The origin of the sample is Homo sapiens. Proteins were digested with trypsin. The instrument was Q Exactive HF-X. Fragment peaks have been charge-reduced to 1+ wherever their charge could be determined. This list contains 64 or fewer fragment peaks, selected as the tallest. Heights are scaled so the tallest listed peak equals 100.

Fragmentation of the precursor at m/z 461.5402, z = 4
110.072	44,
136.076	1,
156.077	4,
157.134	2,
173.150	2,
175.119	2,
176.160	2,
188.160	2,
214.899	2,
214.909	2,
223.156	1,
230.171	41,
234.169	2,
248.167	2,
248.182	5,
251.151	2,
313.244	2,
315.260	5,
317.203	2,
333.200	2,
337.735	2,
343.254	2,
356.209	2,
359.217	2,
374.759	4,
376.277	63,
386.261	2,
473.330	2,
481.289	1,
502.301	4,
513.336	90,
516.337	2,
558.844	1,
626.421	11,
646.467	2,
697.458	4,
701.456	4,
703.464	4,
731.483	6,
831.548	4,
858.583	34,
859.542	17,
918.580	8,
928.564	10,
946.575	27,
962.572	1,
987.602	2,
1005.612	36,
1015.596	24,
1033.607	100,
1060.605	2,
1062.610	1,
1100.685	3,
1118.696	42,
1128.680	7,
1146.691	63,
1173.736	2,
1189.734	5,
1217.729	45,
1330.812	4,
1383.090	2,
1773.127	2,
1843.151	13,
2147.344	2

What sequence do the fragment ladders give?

Converting the precursor at m/z 461.5402 (4+) to neutral mass gives 1842.132 Da.

Reading the y ions from the C-terminus, with water plus a proton (19.018) as the start:
y1 376.277: +357.259 = K(+229.16)
y2 513.336: +137.059 = H
y3 626.421: +113.085 = L/I
y4 697.458: +71.037 = A
The gap from the last y ion to the whole peptide (MH+) is 1145.68, which corresponds to a gap, not read here

b ions: N-terminus first, starting mass one proton (1.007):
b1 317.203: +316.196 = S with the terminal +229.16
b3 731.483: +414.280 = maybe G + K(+229.16); order not shown
b4 859.542: +128.059 = Q
b5 946.575: +87.033 = S
b6 1033.607: +87.032 = S
b7 1146.691: +113.084 = L/I
b8 1217.729: +71.038 = A
b9 1330.812: +113.083 = L/I
Final b -> MH+ less water: 494.32 = maybe H + K(+229.16); order not shown

Partial sequence: (+229.16)-S{414.280}QSSLALHK(+229.16). Mass does not tell L from I, so L stands for either.

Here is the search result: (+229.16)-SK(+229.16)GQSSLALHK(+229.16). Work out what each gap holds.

414.280 Da is K(+229.16)G, whose residues add up to 414.279.
The peptide's calculated mass is 1842.130 Da.

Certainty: 0.99
Marked peaks: {"b6": 1033.607, "y2": 513.336, "b7": 1146.691, "y1": 376.277, "b8": 1217.729, "H immonium": 110.072, "a7": 1118.696, "whole tag": 230.171, "a6": 1005.612, "b5": 946.575, "b6-18": 1015.596, "b4": 859.542, "precursor": 1843.151, "y3": 626.421, "b5-18": 928.564, "a5": 918.580, "b7-18": 1128.680, "b3": 731.483, "a8": 1189.734, "a4": 831.548, "y4": 697.458, "b9": 1330.812, "LH internal": 251.151, "b2^2+": 337.735, "a2": 646.467, "b1": 317.203, "LH-28 internal": 223.156}